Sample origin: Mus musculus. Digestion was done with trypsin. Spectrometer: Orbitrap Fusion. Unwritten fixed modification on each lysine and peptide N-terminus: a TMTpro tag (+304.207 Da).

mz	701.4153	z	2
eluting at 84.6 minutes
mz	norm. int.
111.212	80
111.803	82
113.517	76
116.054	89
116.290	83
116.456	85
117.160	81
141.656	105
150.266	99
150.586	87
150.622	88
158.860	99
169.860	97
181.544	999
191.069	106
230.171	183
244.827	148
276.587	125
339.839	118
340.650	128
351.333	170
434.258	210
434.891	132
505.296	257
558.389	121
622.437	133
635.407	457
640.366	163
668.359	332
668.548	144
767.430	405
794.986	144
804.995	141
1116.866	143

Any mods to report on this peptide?
The answer is no.

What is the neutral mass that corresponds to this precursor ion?
1400.816 Da, where the mass equals 2 times (m/z − 1.00728).

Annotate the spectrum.
b1+ 434.258 | b2+ 505.296 | y3+ 635.407 | a3+ 640.366 | b3+ 668.359 | b4+ 767.430

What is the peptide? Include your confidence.
1. EAYVPSK, 0.95

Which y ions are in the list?
y3.

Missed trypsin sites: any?
Missed sites: 0.

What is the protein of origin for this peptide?
Coronin-1B (Coro1b, Q9WUM3), residues 394 to 400.

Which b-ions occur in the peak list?
b1, b2, b3 and b4.